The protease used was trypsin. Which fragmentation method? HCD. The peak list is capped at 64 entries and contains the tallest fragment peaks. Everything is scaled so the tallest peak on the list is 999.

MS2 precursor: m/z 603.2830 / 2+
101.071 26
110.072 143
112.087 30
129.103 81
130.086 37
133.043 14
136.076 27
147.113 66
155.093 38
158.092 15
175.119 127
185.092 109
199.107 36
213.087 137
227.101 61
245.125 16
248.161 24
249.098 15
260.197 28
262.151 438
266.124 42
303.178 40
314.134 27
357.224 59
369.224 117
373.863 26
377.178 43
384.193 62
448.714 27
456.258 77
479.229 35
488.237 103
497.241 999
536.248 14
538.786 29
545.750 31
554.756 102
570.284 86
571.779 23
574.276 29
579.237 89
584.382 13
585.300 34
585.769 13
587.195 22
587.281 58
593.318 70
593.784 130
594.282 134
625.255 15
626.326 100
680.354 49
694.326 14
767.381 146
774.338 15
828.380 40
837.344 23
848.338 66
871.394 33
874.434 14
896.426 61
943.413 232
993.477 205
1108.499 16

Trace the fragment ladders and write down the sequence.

With m/z 603.2830 and charge 2+, the precursor has a neutral mass of 1204.551 Da.

y series, C-terminal residue first, counted from water plus a proton (19.018):
y1 175.119: +156.101 = R
y3 369.224: +194.105 = tentatively P + P
y4 456.258: +87.034 = S
y5 593.318: +137.060 = H
y6 680.354: +87.036 = S
y7 767.381: +87.027 = S
y8 896.426: +129.045 = E
y9 993.477: +97.051 = P
y10 1108.499: +115.022 = D
The whole peptide (MH+) lies 97.06 above the last y ion, matching P

We read the b series from the N-terminus, starting from a proton (1.007):
b2 213.087: +212.080 = a gap consistent with D + P
b? 837.344: +624.257 = an open gap
From the final b ion to the whole peptide (MH+ minus water): 350.20 = an open gap

Putting the steps together: PDPESSHS(194.105 Da)R. This is not a full sequence.

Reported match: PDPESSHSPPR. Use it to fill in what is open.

194.105 = PP (calculated 194.106)
Peptide mass: 1204.547 Da (calculated).

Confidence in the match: 0.99
Fragment matches: Imm-H 110.072, Imm-R-NH3 112.087, y1-NH3 158.092, y1 175.119, a2 185.092, internal-PE-CO 199.107, b2 213.087, internal-PE 227.101, internal-PES 314.134, y3 369.224, y7++ 384.193, y8++ 448.714, y4 456.258, y9-H2O++ 488.237, y9++ 497.241, y10-H2O++ 545.750, y10++ 554.756, y5 593.318, parent-H2O++ 594.282, internal-PESSHS 625.255, y6 680.354, y7 767.381, b8 837.344, y8 896.426, y9 993.477, y10 1108.499